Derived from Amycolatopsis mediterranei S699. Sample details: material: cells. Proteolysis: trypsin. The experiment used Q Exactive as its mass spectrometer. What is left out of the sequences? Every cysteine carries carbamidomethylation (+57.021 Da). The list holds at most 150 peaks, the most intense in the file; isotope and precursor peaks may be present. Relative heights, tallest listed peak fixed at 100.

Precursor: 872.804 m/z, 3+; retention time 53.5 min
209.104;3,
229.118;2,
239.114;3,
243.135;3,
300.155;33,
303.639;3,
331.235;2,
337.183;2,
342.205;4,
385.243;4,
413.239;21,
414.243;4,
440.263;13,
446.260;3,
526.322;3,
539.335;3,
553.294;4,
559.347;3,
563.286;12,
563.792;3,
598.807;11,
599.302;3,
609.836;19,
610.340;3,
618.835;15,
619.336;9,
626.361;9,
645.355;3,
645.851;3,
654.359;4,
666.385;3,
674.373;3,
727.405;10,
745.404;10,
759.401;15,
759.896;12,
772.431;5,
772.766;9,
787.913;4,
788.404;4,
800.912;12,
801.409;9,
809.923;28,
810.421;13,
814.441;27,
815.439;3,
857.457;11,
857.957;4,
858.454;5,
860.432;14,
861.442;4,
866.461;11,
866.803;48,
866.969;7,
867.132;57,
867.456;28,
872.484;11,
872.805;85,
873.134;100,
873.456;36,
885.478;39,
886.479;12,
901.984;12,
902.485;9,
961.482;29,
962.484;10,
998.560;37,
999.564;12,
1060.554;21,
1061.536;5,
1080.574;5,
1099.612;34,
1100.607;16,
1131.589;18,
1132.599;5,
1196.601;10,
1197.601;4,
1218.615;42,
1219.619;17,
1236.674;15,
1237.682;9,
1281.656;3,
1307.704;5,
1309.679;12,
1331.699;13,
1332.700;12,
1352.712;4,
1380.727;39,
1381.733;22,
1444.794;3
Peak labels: 440.26 y4+, 539.34 y5+, 626.36 y6+, 727.41 y7+, 814.44 y8+, 885.48 y9+, 998.56 y10+, 1099.61 y11+, 1236.67 y12+, 618.84 y12++, 1307.70 y13+, 654.36 y13++, 772.43 y23+++, 563.29 b10++, 1196.60 b11+, 598.81 b11++, 1309.68 b12+, 1380.73 b13+, 759.40 b14++, 809.92 b15++, 866.46 b16++, 901.98 b17++, 609.84 y12-H2O++, 645.36 y13-H2O++, 800.91 b15-H2O++, 857.46 b16-H2O++, 1080.57 b21-NH3++, 866.80 parent-H2O+++, 872.81 parent+++, 209.10 int AH, 239.11 int HT, 243.14 int EL, 342.21 int ELV, 563.79 b10++ 13C, 610.34 y12-H2O++ 13C, 619.34 y12++ 13C, 645.85 y13-H2O++ 13C, 759.90 b14++ 13C, 772.77 y23+++ 13C, 801.41 b15-H2O++ 13C, 810.42 b15++ 13C, 815.44 y8+ 13C, 857.96 b16-H2O++ 13C, 858.45 b16-H2O++ 13C2, 866.97 b16++ 13C, 867.13 parent-H2O+++ 13C, 873.13 parent+++ 13C, 886.48 y9+ 13C, 902.49 b17++ 13C, 999.56 y10+ 13C, 1100.61 y11+ 13C, 1197.60 b11+ 13C, 1237.68 y12+ 13C, 1381.73 b13+ 13C
Matches: {"WDASRPELVAALAHTLASTSVPAPR": "99%"}
PTMs: none; Chemical formula: C116H186N34O35; Calculated monoisotopic mass: 2615.3820 Da; Matched intensity: 69%; Backbone bonds with an ion: 13 of 24; Protein's organism: Amycolatopsis mediterranei; Measured neutral mass: 2615.390 Da; Order not fixed by the main ion series: W1-D2, A3-A10, P22-R25
Probably mixed in: AVEILSAVTDADLDALK/2 at m/z 872.47, with 300.16 b3+, 331.24 y3+, 413.24 b4+, 446.26 y4+, 526.32 b5+, 559.35 y5+, 674.37 y6+, 745.40 y7+, 860.43 y8+, 961.48 y9+, 1060.55 y10+, 1131.59 y11+, 1218.62 y12+, 1331.70 y13+, 1444.79 y14+